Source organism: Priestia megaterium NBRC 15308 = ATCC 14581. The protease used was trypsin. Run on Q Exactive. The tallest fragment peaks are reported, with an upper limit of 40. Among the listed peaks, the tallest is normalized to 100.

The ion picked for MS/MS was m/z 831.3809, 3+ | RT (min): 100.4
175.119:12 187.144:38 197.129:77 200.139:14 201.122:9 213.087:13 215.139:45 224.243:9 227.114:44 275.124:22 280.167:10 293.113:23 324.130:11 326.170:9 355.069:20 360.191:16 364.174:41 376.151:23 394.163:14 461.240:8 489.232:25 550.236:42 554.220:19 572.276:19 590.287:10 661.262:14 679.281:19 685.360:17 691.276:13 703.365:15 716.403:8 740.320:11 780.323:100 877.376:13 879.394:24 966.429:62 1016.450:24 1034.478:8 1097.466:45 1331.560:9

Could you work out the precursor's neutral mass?
The neutral mass is 2491.121 Da, from (m/z − 1.00728) × 3.

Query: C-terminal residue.
That is alanine (A).

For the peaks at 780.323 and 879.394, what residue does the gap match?
The peaks are 99.071 apart, matching valine (V) with residue mass 99.068.

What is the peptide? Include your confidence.
ITPVYETLEDSFMSVTEGEHHA (very strong)

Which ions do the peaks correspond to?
{"187.144": "a2", "197.129": "b2-H2O", "201.122": "int. VT", "215.139": "b2", "227.114": "y2", "275.124": "int. HH", "293.113": "int. YE", "324.130": "int. GEH", "360.191": "int. PVY", "364.174": "y3", "376.151": "int. YET-H2O", "394.163": "int. YET", "461.240": "int. TPVY", "489.232": "int. PVYE", "550.236": "y5", "661.262": "y6-H2O", "679.281": "y6", "685.360": "b6-H2O", "703.365": "b6", "780.323": "y7", "879.394": "y8", "966.429": "y9", "1097.466": "y10", "1331.560": "y12"}

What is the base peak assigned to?
At m/z 780.323 the ion is y7, which denotes the last 7 residues (TEGEHHA), charge 1+.